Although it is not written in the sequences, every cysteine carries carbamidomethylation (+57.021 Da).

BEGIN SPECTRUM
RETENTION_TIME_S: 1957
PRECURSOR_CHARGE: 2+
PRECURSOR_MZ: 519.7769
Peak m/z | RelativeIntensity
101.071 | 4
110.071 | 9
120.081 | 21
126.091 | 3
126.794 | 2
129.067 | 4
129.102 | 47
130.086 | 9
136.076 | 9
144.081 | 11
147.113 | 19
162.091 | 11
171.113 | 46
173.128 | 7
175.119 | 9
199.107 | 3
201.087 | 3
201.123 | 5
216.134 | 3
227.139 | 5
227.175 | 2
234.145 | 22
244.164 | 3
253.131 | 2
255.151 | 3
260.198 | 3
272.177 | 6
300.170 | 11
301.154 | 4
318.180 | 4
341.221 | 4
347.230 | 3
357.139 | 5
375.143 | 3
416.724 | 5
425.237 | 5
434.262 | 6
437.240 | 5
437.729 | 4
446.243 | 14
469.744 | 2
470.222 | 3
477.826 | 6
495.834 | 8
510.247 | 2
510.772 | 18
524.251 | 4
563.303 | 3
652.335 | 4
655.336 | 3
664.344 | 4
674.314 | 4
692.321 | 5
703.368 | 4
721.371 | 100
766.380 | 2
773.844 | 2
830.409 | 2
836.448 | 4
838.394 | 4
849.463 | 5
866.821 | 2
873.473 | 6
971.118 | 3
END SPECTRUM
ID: [+42.0106]-FKGTESISK
P(correct): 0.99
Modifications: acetylation on the N-terminus | Molecular formula: C46H75N11O16 | Precursor mass error: -0.1 ppm | Explained intensity: 60% | Species: Homo sapiens
Assigned peaks: y1+ 147.113, y2+ 234.145, y3+ 347.230, y4+ 434.262, y5+ 563.303, y6+ 664.344, y7+ 721.371, y8+ 849.463, y8++ 425.237, b2+ 318.180, b6+ 692.321, y1-H2O+ 129.102, y1-NH3+ 130.086, y2-H2O+ 216.134, y7-H2O+ 703.368, y8-NH3++ 416.724, b2-H2O+ 300.170, b2-NH3+ 301.154, b6-H2O+ 674.314, a1+ 162.091, prec-H2O++ 510.772, int. SI-CO 173.128, int. SI 201.123, F immonium 120.081

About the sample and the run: Material from Homo sapiens was analysed. Proteins were cut into peptides with trypsin. Ions fragmented via HCD.